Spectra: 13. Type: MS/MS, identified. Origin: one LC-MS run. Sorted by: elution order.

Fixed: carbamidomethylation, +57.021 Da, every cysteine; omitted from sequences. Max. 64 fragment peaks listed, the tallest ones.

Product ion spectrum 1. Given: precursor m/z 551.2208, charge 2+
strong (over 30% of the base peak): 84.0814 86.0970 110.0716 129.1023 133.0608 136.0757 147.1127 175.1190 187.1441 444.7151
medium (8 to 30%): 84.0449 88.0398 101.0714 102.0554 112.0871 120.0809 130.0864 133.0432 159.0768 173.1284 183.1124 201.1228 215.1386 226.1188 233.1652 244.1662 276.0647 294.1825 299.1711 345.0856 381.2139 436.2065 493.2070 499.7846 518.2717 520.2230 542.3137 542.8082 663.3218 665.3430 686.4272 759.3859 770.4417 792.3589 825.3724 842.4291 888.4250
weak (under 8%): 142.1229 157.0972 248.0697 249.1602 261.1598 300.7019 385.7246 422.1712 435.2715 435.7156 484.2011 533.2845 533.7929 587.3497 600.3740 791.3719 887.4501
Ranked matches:
  DCCFHSFK isolated at M+1, probability 0.99
Molecular formula: C47H65N13O14S2
Calculated mass: 1099.4215 Da
Share of listed intensity explained: 38%
Precursor neutral mass: 1100.427 Da (M+1 peak)
Peak identities:
* 84.0814 = Imm-K-NH3
* 88.0398 = a1
* 110.0716 = Imm-H
* 120.0809 = Imm-F
* 129.1023 = y1-H2O
* 130.0864 = y1-NH3
* 133.0432 = Imm-C(cam)
* 147.1127 = y1
* 248.0697 = a2
* 276.0647 = b2
* 294.1825 = y2
* 381.2139 = y3
* 484.2011 = y7-H2O^2
* 493.2070 = y7^2
* 518.2717 = y4
* 665.3430 = y5
* 825.3724 = y6

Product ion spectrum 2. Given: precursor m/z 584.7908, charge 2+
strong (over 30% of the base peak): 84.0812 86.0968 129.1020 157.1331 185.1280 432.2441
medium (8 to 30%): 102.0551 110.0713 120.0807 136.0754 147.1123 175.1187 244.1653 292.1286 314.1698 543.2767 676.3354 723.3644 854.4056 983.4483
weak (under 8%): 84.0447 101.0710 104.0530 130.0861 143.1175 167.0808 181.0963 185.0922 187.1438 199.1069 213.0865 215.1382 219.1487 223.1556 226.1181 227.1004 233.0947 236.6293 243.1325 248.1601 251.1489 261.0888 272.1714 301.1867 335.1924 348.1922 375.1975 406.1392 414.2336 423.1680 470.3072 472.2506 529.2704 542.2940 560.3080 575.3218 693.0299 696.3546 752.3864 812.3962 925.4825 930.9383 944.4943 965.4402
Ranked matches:
  ALEMYQPSTK isolated at M+1, probability 0.99
Molecular formula: C51H82N12O17S
Calculated mass: 1166.5642 Da
Share of listed intensity explained: 76%
Precursor neutral mass: 1167.567 Da (M+1 peak)
Peak identities:
* 84.0447 = Imm-E-H2O
* 84.0812 = Imm-K-NH3
* 86.0968 = Imm-L/I
* 101.0710 = Imm-Q
* 102.0551 = Imm-E
* 104.0530 = Imm-M
* 129.1020 = y1-H2O
* 130.0861 = y1-NH3
* 136.0754 = Imm-Y
* 147.1123 = y1
* 157.1331 = a2
* 167.0808 = PS-H2O internal
* 185.0922 = PS internal
* 185.1280 = b2
* 215.1382 = LE-CO internal
* 226.1181 = QP internal
* 233.0947 = EM-CO internal
* 243.1325 = LE internal
* 248.1601 = y2
* 261.0888 = EM internal
* 292.1286 = YQ internal
* 314.1698 = b3
* 335.1924 = y3
* 414.2336 = y4-H2O
* 423.1680 = MYQ internal
* 432.2441 = y4
* 542.2940 = y5-H2O
* 543.2767 = y5-NH3
* 560.3080 = y5
* 723.3644 = y6
* 854.4056 = y7
* 965.4402 = y8-H2O
* 983.4483 = y8

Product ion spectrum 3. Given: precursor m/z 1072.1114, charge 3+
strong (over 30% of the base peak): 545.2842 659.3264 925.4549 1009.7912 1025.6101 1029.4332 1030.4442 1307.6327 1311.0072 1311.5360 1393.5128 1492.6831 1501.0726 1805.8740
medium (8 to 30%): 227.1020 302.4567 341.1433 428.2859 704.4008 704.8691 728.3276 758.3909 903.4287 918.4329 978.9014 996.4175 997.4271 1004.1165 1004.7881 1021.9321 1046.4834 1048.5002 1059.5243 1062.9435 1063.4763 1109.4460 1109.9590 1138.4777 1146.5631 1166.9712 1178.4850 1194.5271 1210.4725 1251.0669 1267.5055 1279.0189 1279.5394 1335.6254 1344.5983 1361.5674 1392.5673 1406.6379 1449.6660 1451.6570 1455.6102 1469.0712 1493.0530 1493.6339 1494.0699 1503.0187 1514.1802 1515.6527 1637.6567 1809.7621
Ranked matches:
  VIGCYSNSDCPGEHACVNM[Oxidation]QCVNPCLR isolated at M+1, probability 0.98
Molecular formula: C127H201N41O45S6
Calculated mass: 3212.3025 Da
Share of listed intensity explained: 30%
Precursor neutral mass: 3213.312 Da (M+1 peak)
Peak identities:
* 545.2842 = y4
* 659.3264 = y5
* 758.3909 = y6
* 918.4329 = y7
* 996.4175 = b9
* 997.4271 = b9 isotope
* 1029.4332 = y17^2
* 1046.4834 = y8
* 1109.4460 = y18^2
* 1166.9712 = y19^2
* 1178.4850 = y20-CH4SO^2
* 1210.4725 = y20^2
* 1267.5055 = y21^2
* 1279.0189 = y22-CH4SO^2
* 1311.0072 = y22^2
* 1392.5673 = y23^2
* 1406.6379 = y11
* 1469.0712 = y25-CH4SO^2
* 1501.0726 = y25^2

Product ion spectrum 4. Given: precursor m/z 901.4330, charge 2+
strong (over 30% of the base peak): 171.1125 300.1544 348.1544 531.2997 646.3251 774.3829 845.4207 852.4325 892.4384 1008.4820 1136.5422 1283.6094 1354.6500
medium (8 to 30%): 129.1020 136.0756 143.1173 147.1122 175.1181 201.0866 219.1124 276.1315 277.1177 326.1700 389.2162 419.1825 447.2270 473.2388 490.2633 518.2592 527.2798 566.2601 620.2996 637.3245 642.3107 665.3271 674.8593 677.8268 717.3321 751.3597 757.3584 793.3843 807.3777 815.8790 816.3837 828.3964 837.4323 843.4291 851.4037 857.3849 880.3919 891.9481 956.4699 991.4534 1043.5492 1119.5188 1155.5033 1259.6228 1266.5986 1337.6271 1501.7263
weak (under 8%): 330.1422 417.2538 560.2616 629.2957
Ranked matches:
  VAEFAFQYAQDNNRK isolated at M+1, probability 0.99
Molecular formula: C80H117N23O25
Calculated mass: 1799.8591 Da
Share of listed intensity explained: 75%
Precursor neutral mass: 1800.851 Da (M+1 peak)
Peak identities:
* 129.1020 = y1-H2O
* 136.0756 = Imm-Y
* 143.1173 = a2
* 147.1122 = y1
* 171.1125 = b2
* 201.0866 = AE internal
* 219.1124 = FA internal
* 276.1315 = FQ internal
* 277.1177 = EF internal
* 300.1544 = b3
* 330.1422 = AEF-H2O internal
* 348.1544 = AEF internal
* 417.2538 = y3
* 447.2270 = b4
* 490.2633 = a5
* 518.2592 = b5
* 531.2997 = y4
* 560.2616 = y9-NH3^2
* 629.2957 = y5-NH3
* 642.3107 = y10^2
* 646.3251 = y5
* 665.3271 = b6
* 677.8268 = y11^2
* 751.3597 = y12^2
* 757.3584 = y6-NH3
* 774.3829 = y6
* 793.3843 = b7
* 807.3777 = y13-NH3^2
* 815.8790 = y13^2
* 816.3837 = y13^2 isotope
* 828.3964 = y7-NH3
* 845.4207 = y7
* 851.4037 = y14^2
* 991.4534 = y8-NH3
* 1008.4820 = y8
* 1119.5188 = y9-NH3
* 1136.5422 = y9
* 1283.6094 = y10
* 1337.6271 = y11-NH3
* 1354.6500 = y11
* 1501.7263 = y12

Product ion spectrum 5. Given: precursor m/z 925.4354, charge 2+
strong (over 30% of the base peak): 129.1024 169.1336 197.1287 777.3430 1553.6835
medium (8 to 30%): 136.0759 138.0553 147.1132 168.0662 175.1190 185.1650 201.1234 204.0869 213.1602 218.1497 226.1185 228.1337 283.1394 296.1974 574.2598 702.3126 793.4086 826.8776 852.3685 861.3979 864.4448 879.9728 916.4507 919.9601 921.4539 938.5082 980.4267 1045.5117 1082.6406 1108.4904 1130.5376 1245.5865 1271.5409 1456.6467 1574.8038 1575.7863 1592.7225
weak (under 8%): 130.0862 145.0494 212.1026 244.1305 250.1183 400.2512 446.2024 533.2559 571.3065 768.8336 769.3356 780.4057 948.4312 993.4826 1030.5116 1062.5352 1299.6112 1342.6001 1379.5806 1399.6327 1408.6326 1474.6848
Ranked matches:
  PVVPGGAYQQGPTCFDR isolated at M+1, probability 0.99
Molecular formula: C81H121N23O25S
Calculated mass: 1847.8625 Da
Share of listed intensity explained: 51%
Precursor neutral mass: 1848.856 Da (M+1 peak)
Peak identities:
* 136.0759 = Imm-Y
* 169.1336 = a2
* 175.1190 = y1
* 197.1287 = b2
* 212.1026 = PGG internal
* 283.1394 = QGP internal
* 296.1974 = b3
* 446.2024 = PGGAY internal
* 574.2598 = PGGAYQ internal
* 768.8336 = y14-NH3^2
* 769.3356 = y14-NH3^2 isotope
* 777.3430 = y14^2
* 826.8776 = y15^2
* 852.3685 = y7
* 980.4267 = y8
* 1108.4904 = y9
* 1271.5409 = y10
* 1342.6001 = y11
* 1456.6467 = y13
* 1553.6835 = y14

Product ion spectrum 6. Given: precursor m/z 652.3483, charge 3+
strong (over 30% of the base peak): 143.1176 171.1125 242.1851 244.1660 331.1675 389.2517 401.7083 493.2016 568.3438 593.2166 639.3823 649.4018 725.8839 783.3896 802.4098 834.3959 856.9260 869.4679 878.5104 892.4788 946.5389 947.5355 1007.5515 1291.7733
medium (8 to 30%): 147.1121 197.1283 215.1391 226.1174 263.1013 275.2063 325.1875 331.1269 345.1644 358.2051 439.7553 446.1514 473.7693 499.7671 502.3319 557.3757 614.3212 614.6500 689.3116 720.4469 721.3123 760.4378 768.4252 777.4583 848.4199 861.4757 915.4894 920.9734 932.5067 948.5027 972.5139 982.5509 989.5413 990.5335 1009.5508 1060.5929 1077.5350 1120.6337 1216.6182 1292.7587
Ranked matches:
  IKFDTNDIETQFINKK isolated at M+1, probability 0.99
Molecular formula: C88H140N22O28
Calculated mass: 1953.0207 Da
Share of listed intensity explained: 42%
Precursor neutral mass: 1954.023 Da (M+1 peak)
Peak identities:
* 147.1121 = y1
* 242.1851 = b2
* 275.2063 = y2
* 389.2517 = b3
* 439.7553 = y7^2
* 446.1514 = DTND internal
* 502.3319 = y4
* 614.3212 = y15^3
* 614.6500 = y15^3 isotope
* 649.4018 = y5
* 725.8839 = y12^2
* 760.4378 = y6-NH3
* 777.4583 = y6
* 783.3896 = b13^2
* 834.3959 = b7
* 848.4199 = y14-NH3^2
* 856.9260 = y14^2
* 861.4757 = y7-NH3
* 878.5104 = y7
* 920.9734 = y15^2
* 989.5413 = y8-H2O
* 990.5335 = y8-NH3
* 1007.5515 = y8
* 1120.6337 = y9

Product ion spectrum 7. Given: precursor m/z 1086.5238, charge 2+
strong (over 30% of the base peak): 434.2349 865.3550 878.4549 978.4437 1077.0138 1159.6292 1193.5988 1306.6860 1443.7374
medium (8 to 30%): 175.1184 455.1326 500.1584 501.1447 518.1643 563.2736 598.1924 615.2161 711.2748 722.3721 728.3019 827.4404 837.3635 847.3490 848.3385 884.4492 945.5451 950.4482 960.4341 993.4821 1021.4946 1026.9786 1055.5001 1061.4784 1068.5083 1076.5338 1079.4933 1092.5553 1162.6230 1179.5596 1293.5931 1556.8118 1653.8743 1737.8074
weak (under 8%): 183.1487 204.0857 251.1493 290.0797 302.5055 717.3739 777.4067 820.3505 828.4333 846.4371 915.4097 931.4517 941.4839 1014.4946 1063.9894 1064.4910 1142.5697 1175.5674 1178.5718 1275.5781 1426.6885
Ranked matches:
  ECNNPIHLTVDTTLEGTTR isolated at M+1, probability 0.99
Molecular formula: C89H147N27O34S
Calculated mass: 2170.0324 Da
Share of listed intensity explained: 75%
Precursor neutral mass: 2171.033 Da (M+1 peak)
Peak identities:
* 175.1184 = y1
* 251.1493 = IH internal
* 290.0797 = b2
* 434.2349 = y4
* 500.1584 = b4-H2O
* 518.1643 = b4
* 563.2736 = y5
* 598.1924 = b5-NH3
* 615.2161 = b5
* 711.2748 = b6-NH3
* 722.3721 = y13^2
* 728.3019 = b6
* 777.4067 = y7
* 827.4404 = y15^2
* 837.3635 = a7
* 847.3490 = b7-H2O
* 848.3385 = b7-NH3
* 865.3550 = b7
* 878.4549 = y8
* 941.4839 = y17^2
* 950.4482 = a8
* 960.4341 = b8-H2O
* 978.4437 = b8
* 993.4821 = y9
* 1021.4946 = y18^2
* 1061.4784 = b9-H2O
* 1077.0138 = precursor-H2O^2
* 1079.4933 = b9
* 1092.5553 = y10
* 1193.5988 = y11
* 1275.5781 = b11-H2O
* 1293.5931 = b11
* 1306.6860 = y12
* 1443.7374 = y13
* 1556.8118 = y14
* 1653.8743 = y15
* 1737.8074 = b15

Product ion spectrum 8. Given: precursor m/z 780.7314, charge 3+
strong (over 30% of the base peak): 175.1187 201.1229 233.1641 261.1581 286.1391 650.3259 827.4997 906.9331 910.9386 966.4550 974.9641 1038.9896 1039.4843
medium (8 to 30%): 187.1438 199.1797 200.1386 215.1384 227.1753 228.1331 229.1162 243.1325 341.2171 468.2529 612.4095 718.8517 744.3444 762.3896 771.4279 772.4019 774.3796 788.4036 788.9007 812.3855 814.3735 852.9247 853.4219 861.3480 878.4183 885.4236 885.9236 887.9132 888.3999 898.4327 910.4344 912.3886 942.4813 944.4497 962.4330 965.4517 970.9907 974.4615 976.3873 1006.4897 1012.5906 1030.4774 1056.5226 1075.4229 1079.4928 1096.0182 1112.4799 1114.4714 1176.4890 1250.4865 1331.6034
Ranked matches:
  GVEIKGPITIDHNWEVSTMGR isolated at M+1, probability 0.90
Molecular formula: C102H163N29O32S
Calculated mass: 2338.1740 Da
Share of listed intensity explained: 22%
Precursor neutral mass: 2339.172 Da (M+1 peak)
Peak identities:
* 175.1187 = y1
* 286.1391 = b3
* 650.3259 = y6
* 772.4019 = b14-NH3^2
* 878.4183 = y15^2
* 898.4327 = y16-NH3^2
* 906.9331 = y16^2
* 965.4517 = y8
* 966.4550 = y8 isotope
* 970.9907 = y17^2
* 1079.4928 = y9
* 1331.6034 = y11

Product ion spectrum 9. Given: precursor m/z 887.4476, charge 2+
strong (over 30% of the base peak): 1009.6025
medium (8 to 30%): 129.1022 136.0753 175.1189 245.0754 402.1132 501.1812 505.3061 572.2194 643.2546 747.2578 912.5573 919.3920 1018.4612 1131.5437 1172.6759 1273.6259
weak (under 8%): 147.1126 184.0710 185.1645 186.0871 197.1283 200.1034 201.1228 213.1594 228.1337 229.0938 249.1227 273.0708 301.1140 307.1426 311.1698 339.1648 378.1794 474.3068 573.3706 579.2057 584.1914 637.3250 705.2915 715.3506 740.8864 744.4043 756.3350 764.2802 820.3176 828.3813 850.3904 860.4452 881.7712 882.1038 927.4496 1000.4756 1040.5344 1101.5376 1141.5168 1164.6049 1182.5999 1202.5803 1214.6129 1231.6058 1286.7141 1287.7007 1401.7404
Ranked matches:
  GQDADNYPPLEVTVVR isolated at M+1, probability 0.99
Molecular formula: C77H121N21O27
Calculated mass: 1771.8741 Da
Share of listed intensity explained: 38%
Precursor neutral mass: 1772.881 Da (M+1 peak)
Peak identities:
* 136.0753 = Imm-Y
* 175.1189 = y1
* 186.0871 = b2
* 301.1140 = b3
* 474.3068 = y4
* 505.3061 = y9^2
* 573.3706 = y5
* 584.1914 = b6-NH3
* 747.2578 = b7-NH3
* 764.2802 = b7
* 912.5573 = y8
* 1009.6025 = y9
* 1172.6759 = y10
* 1286.7141 = y11
* 1401.7404 = y12

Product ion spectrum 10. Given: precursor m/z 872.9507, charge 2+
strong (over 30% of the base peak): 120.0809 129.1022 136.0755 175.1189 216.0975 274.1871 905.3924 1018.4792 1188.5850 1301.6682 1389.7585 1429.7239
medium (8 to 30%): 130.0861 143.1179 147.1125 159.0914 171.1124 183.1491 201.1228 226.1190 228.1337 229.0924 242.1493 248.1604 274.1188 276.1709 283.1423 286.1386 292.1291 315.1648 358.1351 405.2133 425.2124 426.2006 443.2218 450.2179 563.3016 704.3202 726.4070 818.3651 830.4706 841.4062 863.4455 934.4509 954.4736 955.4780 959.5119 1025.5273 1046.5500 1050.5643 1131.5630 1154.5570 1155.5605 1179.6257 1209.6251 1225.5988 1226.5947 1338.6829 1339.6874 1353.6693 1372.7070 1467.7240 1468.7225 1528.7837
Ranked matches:
  SQVGALGILSNGEEDVR isolated at M+1, probability 0.99
Molecular formula: C72H122N22O28
Calculated mass: 1742.8799 Da
Share of listed intensity explained: 46%
Precursor neutral mass: 1743.887 Da (M+1 peak)
Peak identities:
* 143.1179 = LG-CO internal
* 171.1124 = LG internal
* 175.1189 = y1
* 201.1228 = LS internal
* 216.0975 = b2
* 228.1337 = QV internal
* 242.1493 = GAL internal
* 274.1871 = y2
* 315.1648 = b3
* 425.2124 = b5-H2O
* 426.2006 = b5-NH3
* 443.2218 = b5
* 704.3202 = y6
* 726.4070 = b8
* 818.3651 = y7
* 863.4455 = precursor-H2O^2
* 905.3924 = y8
* 1018.4792 = y9
* 1131.5630 = y10
* 1188.5850 = y11
* 1301.6682 = y12
* 1372.7070 = y13
* 1429.7239 = y14
* 1528.7837 = y15

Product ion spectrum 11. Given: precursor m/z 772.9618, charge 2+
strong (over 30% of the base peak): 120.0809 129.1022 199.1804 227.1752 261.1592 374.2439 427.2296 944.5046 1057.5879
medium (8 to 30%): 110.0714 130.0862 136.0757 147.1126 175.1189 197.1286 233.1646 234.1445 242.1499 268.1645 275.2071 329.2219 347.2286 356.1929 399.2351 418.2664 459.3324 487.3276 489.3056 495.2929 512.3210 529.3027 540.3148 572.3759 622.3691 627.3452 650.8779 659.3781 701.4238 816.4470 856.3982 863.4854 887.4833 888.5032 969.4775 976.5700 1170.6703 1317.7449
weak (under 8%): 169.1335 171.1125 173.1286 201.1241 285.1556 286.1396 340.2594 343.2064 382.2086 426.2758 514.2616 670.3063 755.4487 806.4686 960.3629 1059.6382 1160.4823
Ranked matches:
  ILFLLGADEPSIKK isolated at M+1, probability 0.99
Molecular formula: C73H122N16O20
Calculated mass: 1542.9021 Da
Share of listed intensity explained: 58%
Precursor neutral mass: 1543.909 Da (M+1 peak)
Peak identities:
* 120.0809 = Imm-F
* 129.1022 = y1-H2O
* 130.0862 = y1-NH3
* 147.1126 = y1
* 171.1125 = LG internal
* 173.1286 = SI-CO internal
* 199.1804 = a2
* 201.1241 = SI internal
* 227.1752 = b2
* 233.1646 = LF-CO internal
* 242.1499 = LGA internal
* 261.1592 = LF internal
* 275.2071 = y2
* 374.2439 = b3
* 459.3324 = a4
* 487.3276 = b4
* 529.3027 = y10^2
* 572.3759 = y5
* 659.3781 = y12^2
* 701.4238 = y6
* 816.4470 = y7
* 887.4833 = y8
* 944.5046 = y9
* 1057.5879 = y10
* 1170.6703 = y11
* 1317.7449 = y12

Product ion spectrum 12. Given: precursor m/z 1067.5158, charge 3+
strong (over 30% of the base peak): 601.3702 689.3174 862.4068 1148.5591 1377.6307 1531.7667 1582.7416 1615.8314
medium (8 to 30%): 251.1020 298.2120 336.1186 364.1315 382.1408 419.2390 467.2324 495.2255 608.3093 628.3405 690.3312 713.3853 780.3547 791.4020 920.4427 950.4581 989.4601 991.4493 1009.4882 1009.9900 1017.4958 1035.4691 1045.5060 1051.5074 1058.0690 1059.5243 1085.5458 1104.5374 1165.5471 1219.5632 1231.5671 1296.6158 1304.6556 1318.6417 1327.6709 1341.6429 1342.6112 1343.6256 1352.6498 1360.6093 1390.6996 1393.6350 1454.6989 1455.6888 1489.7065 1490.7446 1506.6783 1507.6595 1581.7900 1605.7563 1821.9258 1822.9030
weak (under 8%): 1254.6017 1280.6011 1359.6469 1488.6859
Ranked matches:
  YSMIIEDGTVKELNVEPDNTGLSCSLADK isolated at M+2, probability 0.99
Molecular formula: C135H220N34O51S2
Calculated mass: 3197.5108 Da
Share of listed intensity explained: 29%
Precursor neutral mass: 3199.526 Da (M+2 peak)
Peak identities:
* 251.1020 = b2
* 364.1315 = b3-H2O
* 382.1408 = b3
* 467.2324 = a4
* 495.2255 = b4
* 608.3093 = b5
* 689.3174 = y13^2
* 780.3547 = y7
* 950.4581 = y9
* 1017.4958 = b18^2
* 1045.5060 = y19^2
* 1051.5074 = y10
* 1165.5471 = y11
* 1352.6498 = y25^2
* 1360.6093 = y13-NH3
* 1377.6307 = y13
* 1506.6783 = y14
* 1605.7563 = y15

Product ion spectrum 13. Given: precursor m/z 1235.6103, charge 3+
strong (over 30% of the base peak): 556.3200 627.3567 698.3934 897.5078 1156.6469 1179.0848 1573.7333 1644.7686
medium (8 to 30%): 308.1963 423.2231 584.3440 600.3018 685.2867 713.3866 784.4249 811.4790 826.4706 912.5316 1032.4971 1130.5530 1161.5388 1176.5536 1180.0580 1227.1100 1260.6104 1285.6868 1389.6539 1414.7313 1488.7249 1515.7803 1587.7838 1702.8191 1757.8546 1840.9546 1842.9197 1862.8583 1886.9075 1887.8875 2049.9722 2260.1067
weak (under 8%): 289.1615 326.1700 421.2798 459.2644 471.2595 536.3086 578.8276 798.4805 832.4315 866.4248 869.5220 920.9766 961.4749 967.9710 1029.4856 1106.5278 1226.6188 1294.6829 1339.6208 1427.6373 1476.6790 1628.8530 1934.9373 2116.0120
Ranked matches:
  ALKENFEEAEVEVVDCPDLTEEPFTLAAPGLGGR isolated at M+2, probability 0.99
Molecular formula: C162H252N40O57S
Calculated mass: 3701.7771 Da
Share of listed intensity explained: 44%
Precursor neutral mass: 3703.809 Da (M+2 peak)
Peak identities:
* 289.1615 = y3
* 326.1700 = PDL internal
* 459.2644 = y5
* 578.8276 = y12^2
* 627.3567 = y7
* 698.3934 = y8
* 811.4790 = y9
* 832.4315 = b7
* 912.5316 = y10
* 920.9766 = y18^2
* 961.4749 = b8
* 1032.4971 = b9
* 1156.6469 = y12
* 1161.5388 = b10
* 1260.6104 = b11
* 1285.6868 = y13
* 1389.6539 = b12
* 1414.7313 = y14
* 1488.7249 = b13
* 1515.7803 = y15
* 1587.7838 = b14
* 1628.8530 = y16
* 1702.8191 = b15
* 1840.9546 = y18
* 1862.8583 = b16
* 2116.0120 = y20

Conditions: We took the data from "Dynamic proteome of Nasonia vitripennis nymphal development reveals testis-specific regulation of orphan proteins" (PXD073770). Organism(s): Nasonia vitripennis. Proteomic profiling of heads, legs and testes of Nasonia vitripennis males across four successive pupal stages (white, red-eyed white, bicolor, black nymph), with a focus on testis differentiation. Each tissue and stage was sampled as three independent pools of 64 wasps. Proteins were subjected to digestion with trypsin. The instrument in this experiment was Q Exactive HF.